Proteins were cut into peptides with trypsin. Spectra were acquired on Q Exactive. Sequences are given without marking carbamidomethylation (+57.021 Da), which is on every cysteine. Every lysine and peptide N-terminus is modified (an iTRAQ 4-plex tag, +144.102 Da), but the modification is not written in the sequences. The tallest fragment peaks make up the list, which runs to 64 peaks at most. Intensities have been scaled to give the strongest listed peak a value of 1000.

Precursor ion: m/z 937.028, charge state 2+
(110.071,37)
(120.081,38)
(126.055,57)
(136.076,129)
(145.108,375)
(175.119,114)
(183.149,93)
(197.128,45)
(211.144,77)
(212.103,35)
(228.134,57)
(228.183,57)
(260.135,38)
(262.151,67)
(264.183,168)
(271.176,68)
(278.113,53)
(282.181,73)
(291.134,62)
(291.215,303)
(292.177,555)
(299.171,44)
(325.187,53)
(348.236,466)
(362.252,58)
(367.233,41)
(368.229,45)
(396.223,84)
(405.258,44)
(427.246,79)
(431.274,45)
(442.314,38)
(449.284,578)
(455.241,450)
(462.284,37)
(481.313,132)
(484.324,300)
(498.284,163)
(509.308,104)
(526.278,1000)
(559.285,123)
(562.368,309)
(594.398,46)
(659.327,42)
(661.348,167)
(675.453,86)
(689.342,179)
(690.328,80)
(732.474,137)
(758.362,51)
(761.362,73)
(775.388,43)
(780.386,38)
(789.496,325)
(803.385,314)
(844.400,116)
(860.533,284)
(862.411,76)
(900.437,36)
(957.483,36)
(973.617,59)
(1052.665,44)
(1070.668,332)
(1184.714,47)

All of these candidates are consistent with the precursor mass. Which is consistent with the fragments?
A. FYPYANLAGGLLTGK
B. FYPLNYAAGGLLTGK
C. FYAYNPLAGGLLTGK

C, namely FYAYNPLAGGLLTGK.

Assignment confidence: almost certain
Fragment ions: 291.215 y(1) +K, 348.236 y(2) +G, 449.284 y(3) +T, 562.368 y(4) +L, 675.453 y(5) +L, 732.474 y(6) +G, 789.496 y(7) +G, 860.533 y(8) +A, 973.617 y(9) +L, 1070.668 y(10) +P, 1184.714 y(11) +N, 292.177 b(1) +F, 455.241 b(2) +Y, 526.278 b(3) +A, 689.342 b(4) +Y, 803.385 b(5) +N, 900.437 b(6) +P, 431.274 y(3)-H2O, 1052.665 y(10)-H2O, 264.183 a(1), 427.246 a(2), 498.284 a(3), 661.348 a(4), 775.388 a(5), 183.149 int. PL-CO, 211.144 int. PL, 212.103 int. NP, 228.134 int. GGL, 278.113 int. YN, 282.181 int. PLA, 299.171 int. LAGG, 325.187 int. NPL, 396.223 int. NPLA, 509.308 int. PLAGGL, 120.081 Imm-F, 136.076 Imm-Y, 145.108 whole tag